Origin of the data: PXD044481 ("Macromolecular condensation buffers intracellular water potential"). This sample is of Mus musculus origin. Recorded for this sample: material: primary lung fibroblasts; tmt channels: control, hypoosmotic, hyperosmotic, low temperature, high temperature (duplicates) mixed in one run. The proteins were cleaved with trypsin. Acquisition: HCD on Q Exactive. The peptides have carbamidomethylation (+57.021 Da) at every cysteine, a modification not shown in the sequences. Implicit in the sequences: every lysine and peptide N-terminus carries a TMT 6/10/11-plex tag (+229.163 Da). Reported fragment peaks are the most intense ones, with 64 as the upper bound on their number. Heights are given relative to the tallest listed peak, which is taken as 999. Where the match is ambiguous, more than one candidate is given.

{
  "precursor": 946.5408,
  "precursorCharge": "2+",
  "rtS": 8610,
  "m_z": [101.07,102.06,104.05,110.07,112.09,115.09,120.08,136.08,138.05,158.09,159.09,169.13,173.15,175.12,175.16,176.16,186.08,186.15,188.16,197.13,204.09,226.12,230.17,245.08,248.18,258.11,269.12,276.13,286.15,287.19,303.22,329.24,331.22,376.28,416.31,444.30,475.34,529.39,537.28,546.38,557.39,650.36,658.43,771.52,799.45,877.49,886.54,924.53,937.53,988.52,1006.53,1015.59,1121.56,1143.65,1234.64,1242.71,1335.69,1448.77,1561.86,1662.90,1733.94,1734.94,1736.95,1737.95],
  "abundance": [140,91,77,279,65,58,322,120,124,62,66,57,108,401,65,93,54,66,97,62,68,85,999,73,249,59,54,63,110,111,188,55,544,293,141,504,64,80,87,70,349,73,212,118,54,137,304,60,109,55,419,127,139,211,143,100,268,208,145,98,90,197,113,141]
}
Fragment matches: y1 +R at 175.12; y4 +SFQ at 537.28; y5 +L at 650.36; y7 +QV at 877.49; y8 +E at 1006.53; y9 +D at 1121.56; y10 +L at 1234.64; y11 +T at 1335.69; y12 +L at 1448.77; y13 +L at 1561.86; b1 +T at 331.22; b2 +L at 444.30; b3 +L at 557.39; b4 +T at 658.43; b5 +L at 771.52; b6 +D at 886.54; b7 +E at 1015.59; b8 +Q at 1143.65; b9 +V at 1242.71; y1-17 at 158.09; y2-17 at 286.15; y8-18 at 988.52; a1 at 303.22; a2 at 416.31; a3 at 529.39; prec-18^2+ at 937.53; int DE at 245.08; int EQ at 258.11; int FQ at 276.13; imm(Q) at 101.07; imm(E) at 102.06; imm(R-17) at 112.09; imm(F) at 120.08; intact tag at 230.17
Likeliest peptide: TLLTLDEQVLSFQR
Posterior probability: 0.99
Mods: only the fixed ones
Share of listed intensity explained: 69%
Backbone bonds with an ion: 11 of 13
From protein: Signal-induced proliferation-associated protein 1 (Sipa1, Q5DTP8)
Position in protein: 377-390
Precursor neutral mass: 1891.067 Da